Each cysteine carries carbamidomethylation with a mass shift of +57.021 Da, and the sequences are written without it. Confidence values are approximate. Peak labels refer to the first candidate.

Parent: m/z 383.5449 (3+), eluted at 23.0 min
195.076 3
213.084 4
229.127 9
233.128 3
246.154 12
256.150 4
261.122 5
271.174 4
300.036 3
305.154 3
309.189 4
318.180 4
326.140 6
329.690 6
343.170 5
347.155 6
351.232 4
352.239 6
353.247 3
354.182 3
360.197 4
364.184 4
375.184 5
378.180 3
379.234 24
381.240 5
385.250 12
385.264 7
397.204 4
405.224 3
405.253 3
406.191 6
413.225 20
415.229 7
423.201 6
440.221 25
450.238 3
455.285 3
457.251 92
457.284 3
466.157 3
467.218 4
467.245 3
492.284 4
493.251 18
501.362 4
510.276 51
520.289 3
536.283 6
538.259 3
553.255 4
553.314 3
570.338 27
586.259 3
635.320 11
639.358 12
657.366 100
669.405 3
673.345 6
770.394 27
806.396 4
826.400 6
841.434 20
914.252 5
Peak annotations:
ion	m/z
y3 +HTR	413.225
y4 +P	510.276
y5 +Y	673.345
y6 +P	770.394
y7 +A	841.434
b4	379.234
b6 +PY	639.358
y4-17	493.251
Top hit: PPLAPYPHTR [99%]
Mass error: -0.8 ppm; Explained intensity: 27%; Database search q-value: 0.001; Protein match: Delta-aminolevulinic acid dehydratase (CCNA_01409, A0A0H3C809); Species: Caulobacter vibrioides; Neutral mass: 1147.613 Da; Specificity: one end was not made by the enzyme; Residues whose order the peaks leave open: P1-L3, H8-R10

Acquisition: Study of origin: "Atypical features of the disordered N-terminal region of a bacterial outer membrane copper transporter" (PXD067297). Sample: Caulobacter vibrioides NA1000. Sample details: strain: NA1000; medium: PYE. Digestion of the proteins employed trypsin. Instrument: timsTOF Pro.